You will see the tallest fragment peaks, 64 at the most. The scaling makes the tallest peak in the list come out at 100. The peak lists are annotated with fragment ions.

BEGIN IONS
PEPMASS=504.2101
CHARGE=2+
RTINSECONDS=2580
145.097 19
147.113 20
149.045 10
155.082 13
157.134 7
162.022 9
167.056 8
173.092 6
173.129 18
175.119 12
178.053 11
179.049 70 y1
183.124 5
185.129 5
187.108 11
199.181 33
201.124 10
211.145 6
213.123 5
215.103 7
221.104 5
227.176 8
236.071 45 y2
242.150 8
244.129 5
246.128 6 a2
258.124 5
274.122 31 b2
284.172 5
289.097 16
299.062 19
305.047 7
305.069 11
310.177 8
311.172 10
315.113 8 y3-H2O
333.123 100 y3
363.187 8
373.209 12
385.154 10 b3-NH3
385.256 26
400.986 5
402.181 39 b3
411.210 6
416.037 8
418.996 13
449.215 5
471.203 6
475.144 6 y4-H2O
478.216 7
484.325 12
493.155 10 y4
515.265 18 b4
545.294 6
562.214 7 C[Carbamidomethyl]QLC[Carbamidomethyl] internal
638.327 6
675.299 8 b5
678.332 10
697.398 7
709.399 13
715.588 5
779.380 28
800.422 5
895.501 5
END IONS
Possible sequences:
1) LC[Carbamidomethyl]QLC[Carbamidomethyl]PGC[Carbamidomethyl] (0.99)
Mods: carbamidomethylation on C2, carbamidomethylation on C5 and carbamidomethylation on C8; Calculated mass: 1006.4034 Da; Cleavages seen: 6 of 7; Precursor neutral mass: 1006.406 Da; Peptide ends: one end was not made by the enzyme

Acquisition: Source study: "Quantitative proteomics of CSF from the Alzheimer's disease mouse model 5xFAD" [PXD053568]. Sample from Mus musculus. Sample details: material: cerebrospinal fluid. The peptides result from digestion with trypsin. The measurements used Q Exactive HF as the mass spectrometer and HCD for fragmentation.